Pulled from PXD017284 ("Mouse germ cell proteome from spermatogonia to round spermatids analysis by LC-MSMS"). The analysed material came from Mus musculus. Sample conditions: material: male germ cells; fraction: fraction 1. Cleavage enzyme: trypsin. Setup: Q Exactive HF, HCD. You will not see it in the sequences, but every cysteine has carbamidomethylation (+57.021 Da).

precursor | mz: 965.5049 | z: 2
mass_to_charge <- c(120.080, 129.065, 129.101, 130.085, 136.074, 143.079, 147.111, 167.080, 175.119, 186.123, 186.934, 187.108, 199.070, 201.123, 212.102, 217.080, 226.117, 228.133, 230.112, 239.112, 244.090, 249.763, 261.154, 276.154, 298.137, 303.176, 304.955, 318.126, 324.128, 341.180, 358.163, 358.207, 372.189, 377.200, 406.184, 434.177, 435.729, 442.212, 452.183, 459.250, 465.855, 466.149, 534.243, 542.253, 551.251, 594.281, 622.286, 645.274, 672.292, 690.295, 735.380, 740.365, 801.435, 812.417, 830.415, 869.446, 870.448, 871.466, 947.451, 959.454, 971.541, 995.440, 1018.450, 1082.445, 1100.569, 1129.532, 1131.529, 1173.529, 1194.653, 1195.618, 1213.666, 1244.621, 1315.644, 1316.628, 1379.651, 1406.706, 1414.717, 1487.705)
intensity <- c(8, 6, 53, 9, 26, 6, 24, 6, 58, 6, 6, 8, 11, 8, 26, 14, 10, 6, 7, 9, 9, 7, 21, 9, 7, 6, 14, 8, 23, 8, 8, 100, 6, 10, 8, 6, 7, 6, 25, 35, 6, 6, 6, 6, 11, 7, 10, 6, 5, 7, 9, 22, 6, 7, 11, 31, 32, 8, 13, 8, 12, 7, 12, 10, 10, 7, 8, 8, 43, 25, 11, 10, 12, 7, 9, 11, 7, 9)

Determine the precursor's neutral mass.
Multiplying (m/z − 1.00728) by 2 gives a neutral mass of 1928.995 Da.

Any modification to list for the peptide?
No, there is none to report.

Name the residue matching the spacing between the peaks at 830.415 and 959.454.
The observed gap, 129.039, agrees with the residue mass of glutamate (E), 129.043.

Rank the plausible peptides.
VSESEGKLEGLATAVTPNK
ID confidence: high, 99%

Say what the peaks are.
[(147.111, "y1"), (261.154, "y2"), (358.207, "y3"), (459.250, "y4"), (801.435, "y8"), (971.541, "y10"), (1100.569, "y11"), (1213.666, "y12"), (187.108, "b2"), (830.415, "b8"), (959.454, "b9"), (129.101, "y1-H2O"), (130.085, "y1-NH3"), (341.180, "y3-NH3"), (298.137, "b3-H2O"), (812.417, "b8-H2O")]